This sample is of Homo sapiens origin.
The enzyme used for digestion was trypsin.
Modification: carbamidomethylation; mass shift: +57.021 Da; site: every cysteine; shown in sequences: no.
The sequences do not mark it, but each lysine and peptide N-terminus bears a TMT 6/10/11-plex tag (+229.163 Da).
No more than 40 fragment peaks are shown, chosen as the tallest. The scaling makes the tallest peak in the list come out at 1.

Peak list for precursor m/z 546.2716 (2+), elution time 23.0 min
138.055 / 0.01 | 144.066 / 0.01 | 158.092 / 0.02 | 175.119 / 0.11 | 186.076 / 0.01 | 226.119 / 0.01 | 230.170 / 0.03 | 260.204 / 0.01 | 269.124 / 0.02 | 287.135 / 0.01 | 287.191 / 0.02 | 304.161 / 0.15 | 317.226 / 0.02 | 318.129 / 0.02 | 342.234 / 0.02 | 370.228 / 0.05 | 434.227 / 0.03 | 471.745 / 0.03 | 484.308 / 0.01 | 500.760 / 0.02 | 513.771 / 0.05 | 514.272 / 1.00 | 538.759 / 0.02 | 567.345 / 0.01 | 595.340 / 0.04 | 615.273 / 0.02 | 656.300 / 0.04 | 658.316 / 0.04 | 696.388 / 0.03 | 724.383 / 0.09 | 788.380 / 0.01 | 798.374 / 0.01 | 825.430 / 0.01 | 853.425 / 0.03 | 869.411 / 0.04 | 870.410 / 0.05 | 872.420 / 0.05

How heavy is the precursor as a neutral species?
That works out to 1090.529 Da: (m/z − 1.00728) × 2.

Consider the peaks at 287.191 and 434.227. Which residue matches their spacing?
Spacing 147.036 -> methionine (M) with oxidation, residue mass 147.035.

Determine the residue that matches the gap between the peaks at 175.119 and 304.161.
A gap of 129.042 fits glutamate (E), residue mass 129.043.

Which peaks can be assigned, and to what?
y(1) (175.119), y(2) (304.161), y(5) (658.316), b(1) (287.191), b(2) (434.227), b(5) (788.380), y(1)-17 (158.092), y(2)-17 (287.135), b(2)-64 (370.228), b(4)-64 (595.340), b(5)-64 (724.383), b(6)-64 (853.425), precursor-64^2 (514.272), cleaved tag (230.170)

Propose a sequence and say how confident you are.
GM(ox)PQEER - 0.95

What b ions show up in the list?
b1, b2 and b5.

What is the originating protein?
Spliceosome RNA helicase DDX39B (DDX39B, Q13838), residues 320 to 326.

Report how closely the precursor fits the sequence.
Using the theoretical m/z of 546.2713, one obtains an error of +0.6 ppm.